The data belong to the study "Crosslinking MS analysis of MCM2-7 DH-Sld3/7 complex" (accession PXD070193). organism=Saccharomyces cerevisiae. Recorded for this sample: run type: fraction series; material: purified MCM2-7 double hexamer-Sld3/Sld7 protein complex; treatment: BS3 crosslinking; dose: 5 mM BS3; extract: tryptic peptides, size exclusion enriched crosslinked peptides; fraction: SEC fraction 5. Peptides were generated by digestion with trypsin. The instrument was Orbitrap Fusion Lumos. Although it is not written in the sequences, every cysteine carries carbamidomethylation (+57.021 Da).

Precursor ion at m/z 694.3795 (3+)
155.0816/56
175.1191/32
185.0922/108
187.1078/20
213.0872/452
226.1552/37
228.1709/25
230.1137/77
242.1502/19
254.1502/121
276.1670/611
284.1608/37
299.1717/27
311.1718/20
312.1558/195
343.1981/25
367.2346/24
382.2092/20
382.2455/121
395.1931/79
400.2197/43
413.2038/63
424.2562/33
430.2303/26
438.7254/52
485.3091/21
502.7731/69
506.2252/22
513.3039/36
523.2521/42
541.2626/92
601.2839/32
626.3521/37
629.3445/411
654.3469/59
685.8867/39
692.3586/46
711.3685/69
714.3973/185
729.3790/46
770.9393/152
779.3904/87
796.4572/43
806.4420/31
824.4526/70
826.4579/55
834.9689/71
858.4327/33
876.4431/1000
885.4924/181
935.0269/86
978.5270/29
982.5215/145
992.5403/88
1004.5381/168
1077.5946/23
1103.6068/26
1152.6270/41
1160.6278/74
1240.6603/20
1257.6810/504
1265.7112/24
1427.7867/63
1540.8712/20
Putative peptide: PDVTQLGLPGVKPSSTLDTR
Confidence in the match: high
Modifications: none; Chemical formula: C90H153N25O31; Calculated monoisotopic mass: 2080.1164 Da; Error: +0.1 ppm; Explained intensity: 93%; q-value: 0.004; Organism: Saccharomyces cerevisiae; Peptide ends: one end was not made by the enzyme; Order not fixed by the main ion series: S15-D18
Explained peaks:
| m/z | ion |
|---|---|
| 155.0816 | int PG |
| 175.1191 | y1 |
| 185.0922 | a2 |
| 213.0872 | b2 |
| 226.1552 | int KP |
| 228.1709 | int VK |
| 230.1137 | int TQ |
| 242.1502 | int QL |
| 254.1502 | int PGV |
| 276.1670 | y2 |
| 284.1608 | a3 |
| 299.1717 | int QLG |
| 312.1558 | b3 |
| 343.1981 | int TQL |
| 367.2346 | int LPGV |
| 382.2455 | int PGVK |
| 395.1931 | b4-H2O |
| 400.2197 | int TQLG |
| 413.2038 | b4 |
| 438.7254 | y8++ |
| 502.7731 | y9++ |
| 523.2521 | b5-H2O |
| 541.2626 | b5 |
| 601.2839 | int PSSTLD |
| 626.3521 | a6 |
| 629.3445 | y12++ |
| 654.3469 | b6 |
| 685.8867 | y13++ |
| 692.3586 | y6 |
| 711.3685 | b7 |
| 714.3973 | y14++ |
| 770.9393 | y15++ |
| 779.3904 | y7 |
| 796.4572 | a8 |
| 806.4420 | b8-H2O |
| 824.4526 | b8 |
| 826.4579 | y16-NH3++ |
| 834.9689 | y16++ |
| 858.4327 | y8-H2O |
| 876.4431 | y8 |
| 885.4924 | y17++ |
| 935.0269 | y18++ |
| 978.5270 | b10 |
| 992.5403 | y19++ |
| 1004.5381 | y9 |
| 1077.5946 | b11 |
| 1103.6068 | y10 |
| 1160.6278 | y11 |
| 1240.6603 | y12-NH3 |
| 1257.6810 | y12 |
| 1427.7867 | y14 |
| 1540.8712 | y15 |